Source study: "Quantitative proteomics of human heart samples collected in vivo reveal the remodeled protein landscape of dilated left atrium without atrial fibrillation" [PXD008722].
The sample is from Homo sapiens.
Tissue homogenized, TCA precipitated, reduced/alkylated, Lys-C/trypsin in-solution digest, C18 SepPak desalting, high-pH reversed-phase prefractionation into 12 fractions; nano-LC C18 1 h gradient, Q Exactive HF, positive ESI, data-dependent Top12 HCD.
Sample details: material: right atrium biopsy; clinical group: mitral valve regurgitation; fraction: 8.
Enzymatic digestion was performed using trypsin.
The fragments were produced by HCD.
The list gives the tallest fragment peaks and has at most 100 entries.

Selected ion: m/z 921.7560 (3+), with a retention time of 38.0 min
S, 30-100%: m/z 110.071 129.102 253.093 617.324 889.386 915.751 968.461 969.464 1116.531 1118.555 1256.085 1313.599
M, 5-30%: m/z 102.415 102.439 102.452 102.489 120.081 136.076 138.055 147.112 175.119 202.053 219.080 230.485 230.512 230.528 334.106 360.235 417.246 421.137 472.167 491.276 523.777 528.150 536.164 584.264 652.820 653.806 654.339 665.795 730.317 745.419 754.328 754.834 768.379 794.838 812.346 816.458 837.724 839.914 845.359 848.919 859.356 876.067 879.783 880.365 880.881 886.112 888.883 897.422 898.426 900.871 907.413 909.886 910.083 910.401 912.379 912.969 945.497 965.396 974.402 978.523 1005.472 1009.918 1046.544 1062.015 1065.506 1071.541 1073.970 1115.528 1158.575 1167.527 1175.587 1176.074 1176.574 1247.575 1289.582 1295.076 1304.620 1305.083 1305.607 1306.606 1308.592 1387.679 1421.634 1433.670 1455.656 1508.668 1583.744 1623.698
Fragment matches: 175.119 y1; 417.246 y3; 617.324 y5; 745.419 y6; 816.458 y7; 945.497 y8; 1046.544 y9; 523.777 y9^2; 1175.587 y10; 1304.620 y11; 652.820 y11^2; 1433.670 y12; 1005.472 y16^2; 1062.015 y17^2; 1118.555 y18^2; 1176.074 y19^2; 1256.085 y20^2; 837.724 y20^3; 1313.599 y21^2; 876.067 y21^3; 253.093 b2; 528.150 b4; 1167.527 b9; 584.264 b9^2; 665.795 b10^2; 730.317 b11^2; 794.838 b12^2; 859.356 b13^2; 909.886 b14^2; 974.402 b15^2; 1009.918 b16^2; 1073.970 b17^2; 1295.076 b21^2; 1247.575 y20-NH3^2; 1305.083 y21-NH3^2; 900.871 b14-H2O^2; 965.396 b15-H2O^2; 915.751 prec-H2O^3; 110.071 H immonium; 136.076 Y immonium; 1176.574 y19^2 isotope
Match: HDC(cam)DLLREQYEEETEAKAELQ(deam)R (almost certain)
PTMs: carbamidomethylation on C3 and deamidation on Q21 | Share of listed intensity explained: 48% | Backbone bonds with an ion: 17 of 21 | Observed mass: 2762.246 Da | Order taken from the database: R7-Q9, A18-E19, L20-Q21